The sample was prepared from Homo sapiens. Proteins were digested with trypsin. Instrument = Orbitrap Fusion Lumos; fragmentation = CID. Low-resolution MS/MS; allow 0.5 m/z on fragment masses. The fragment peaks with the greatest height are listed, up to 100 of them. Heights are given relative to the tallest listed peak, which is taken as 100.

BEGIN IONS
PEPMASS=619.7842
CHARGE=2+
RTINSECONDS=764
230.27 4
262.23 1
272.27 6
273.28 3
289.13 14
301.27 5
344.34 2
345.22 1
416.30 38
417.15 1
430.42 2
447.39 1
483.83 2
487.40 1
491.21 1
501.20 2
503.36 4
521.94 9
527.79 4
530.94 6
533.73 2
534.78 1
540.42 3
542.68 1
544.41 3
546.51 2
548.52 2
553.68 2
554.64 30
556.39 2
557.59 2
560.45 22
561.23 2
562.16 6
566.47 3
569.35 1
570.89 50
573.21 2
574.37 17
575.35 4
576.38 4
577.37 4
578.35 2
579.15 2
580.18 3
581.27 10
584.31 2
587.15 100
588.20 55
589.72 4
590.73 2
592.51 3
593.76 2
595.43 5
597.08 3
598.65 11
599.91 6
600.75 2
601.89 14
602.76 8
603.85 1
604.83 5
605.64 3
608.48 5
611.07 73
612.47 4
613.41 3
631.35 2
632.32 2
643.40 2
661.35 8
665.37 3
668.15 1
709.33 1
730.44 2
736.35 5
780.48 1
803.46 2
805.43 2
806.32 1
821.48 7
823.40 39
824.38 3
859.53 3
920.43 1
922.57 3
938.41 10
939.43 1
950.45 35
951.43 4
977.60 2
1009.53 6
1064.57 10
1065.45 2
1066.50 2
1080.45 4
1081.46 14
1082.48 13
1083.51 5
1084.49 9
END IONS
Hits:
1. [TMT6plex]-ADSASC[Carbamidomethyl]ENR | 0.99
PTMs: a TMT 6/10/11-plex tag on the N-terminus and carbamidomethylation on C6
Molecular formula: C44[13C]4H80N15[15N]O20S
Theoretical neutral mass: 1237.5560 Da
Mass error: -1.7 ppm
Taxon: Homo sapiens
Order taken from the database: none
Explained peaks: y2-NH3 (272.27), y2 (289.13), b1 (301.27), b2 (416.30), b2+i (417.15), b3 (503.36), b4 (574.37), b4+i (575.35), p-H2O²⁺ (611.07), b5 (661.35), y5 (665.37), y6 (736.35), b6 (821.48), y7 (823.40), y7+i (824.38), y8 (938.41), y8+i (939.43), b7 (950.45), b7+i (951.43), b8 (1064.57), b8+i (1065.45)